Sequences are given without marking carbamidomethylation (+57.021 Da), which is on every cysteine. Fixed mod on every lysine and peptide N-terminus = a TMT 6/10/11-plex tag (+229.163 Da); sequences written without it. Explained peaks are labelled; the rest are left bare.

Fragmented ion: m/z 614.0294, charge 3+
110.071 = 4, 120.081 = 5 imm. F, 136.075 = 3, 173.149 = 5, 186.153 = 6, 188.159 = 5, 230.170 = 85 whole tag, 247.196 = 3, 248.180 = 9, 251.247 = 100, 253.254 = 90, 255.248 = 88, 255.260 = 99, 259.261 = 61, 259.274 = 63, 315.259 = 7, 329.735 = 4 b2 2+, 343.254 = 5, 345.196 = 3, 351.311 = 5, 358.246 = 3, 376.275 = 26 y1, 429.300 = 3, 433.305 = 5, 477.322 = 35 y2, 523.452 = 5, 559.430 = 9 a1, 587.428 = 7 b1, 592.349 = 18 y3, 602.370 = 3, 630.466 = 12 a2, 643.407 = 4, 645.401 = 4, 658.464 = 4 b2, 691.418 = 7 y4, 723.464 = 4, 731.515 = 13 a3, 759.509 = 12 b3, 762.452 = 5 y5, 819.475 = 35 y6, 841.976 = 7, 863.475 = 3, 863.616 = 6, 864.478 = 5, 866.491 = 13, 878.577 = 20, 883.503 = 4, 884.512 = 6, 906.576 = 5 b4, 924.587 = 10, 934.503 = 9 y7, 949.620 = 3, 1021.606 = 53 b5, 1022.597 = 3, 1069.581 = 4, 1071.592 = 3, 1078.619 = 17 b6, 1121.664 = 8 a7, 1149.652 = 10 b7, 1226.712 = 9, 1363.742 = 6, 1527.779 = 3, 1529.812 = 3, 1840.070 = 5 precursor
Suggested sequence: KATFN[+0.9840]GAVDTK - 0.99
Chemical formula: C74[13C]12H141N16[15N]3O24
Theoretical neutral mass: 1839.0710 Da
Share of listed intensity explained: 36%
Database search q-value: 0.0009

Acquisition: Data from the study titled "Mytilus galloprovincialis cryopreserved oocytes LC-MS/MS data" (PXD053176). Sample: Mytilus galloprovincialis. Sample details: material: oocytes; multiplexed conditions: seawater control, DMSO 1.5 M, ethylene glycol 1.5 M, each cryoprotectant with flash freezing or monitored slow freezing; fraction: 5. The proteins had been digested by trypsin. Measured on LTQ Orbitrap Elite.